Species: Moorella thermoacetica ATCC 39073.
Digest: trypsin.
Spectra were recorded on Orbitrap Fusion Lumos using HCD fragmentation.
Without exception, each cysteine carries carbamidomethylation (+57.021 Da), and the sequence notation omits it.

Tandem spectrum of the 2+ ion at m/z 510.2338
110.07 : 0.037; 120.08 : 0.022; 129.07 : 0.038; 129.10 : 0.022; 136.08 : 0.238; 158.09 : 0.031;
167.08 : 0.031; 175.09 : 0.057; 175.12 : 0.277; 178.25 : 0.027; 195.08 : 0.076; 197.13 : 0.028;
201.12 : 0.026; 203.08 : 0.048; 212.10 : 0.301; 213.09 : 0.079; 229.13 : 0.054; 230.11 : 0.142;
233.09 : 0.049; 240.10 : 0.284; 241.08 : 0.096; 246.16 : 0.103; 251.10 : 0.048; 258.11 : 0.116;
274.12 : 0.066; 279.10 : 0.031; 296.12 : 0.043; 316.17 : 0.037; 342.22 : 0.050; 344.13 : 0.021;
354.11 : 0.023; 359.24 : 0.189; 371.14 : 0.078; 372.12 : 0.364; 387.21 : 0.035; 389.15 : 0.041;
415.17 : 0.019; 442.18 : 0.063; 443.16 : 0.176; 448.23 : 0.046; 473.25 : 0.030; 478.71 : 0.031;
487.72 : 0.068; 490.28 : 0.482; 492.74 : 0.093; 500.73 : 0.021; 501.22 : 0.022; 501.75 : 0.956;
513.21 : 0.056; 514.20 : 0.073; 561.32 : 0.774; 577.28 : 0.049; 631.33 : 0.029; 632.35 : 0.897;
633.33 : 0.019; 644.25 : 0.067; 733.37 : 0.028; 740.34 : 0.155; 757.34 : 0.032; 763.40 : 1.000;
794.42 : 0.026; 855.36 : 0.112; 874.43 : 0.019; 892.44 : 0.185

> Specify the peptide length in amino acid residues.
9 amino acid residues.

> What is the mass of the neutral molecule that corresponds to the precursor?
That works out to 1018.453 Da: (m/z − 1.00728) × 2.

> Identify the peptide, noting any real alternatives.
(-17.03)-QEM(+15.99)AAMLAR
Probability correct: 90%
Not ruled out: none

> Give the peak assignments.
{"175.12": "y1 +R", "246.16": "y2 +A", "359.24": "y3 +L", "490.28": "y4 +M", "561.32": "y5 +A", "632.35": "y6 +A", "241.08": "b2 +(-17.03)-QE", "158.09": "y1-NH3", "229.13": "y2-NH3", "342.22": "y3-NH3", "473.25": "y4-NH3", "213.09": "a2", "274.12": "int. AAM", "316.17": "int. AML", "387.21": "int. AAML"}
Probably mixed in: YDYECLR (2+, m/z 509.72): b2 279.10, y3 448.23, y4 577.28, y5 740.34, y6 855.36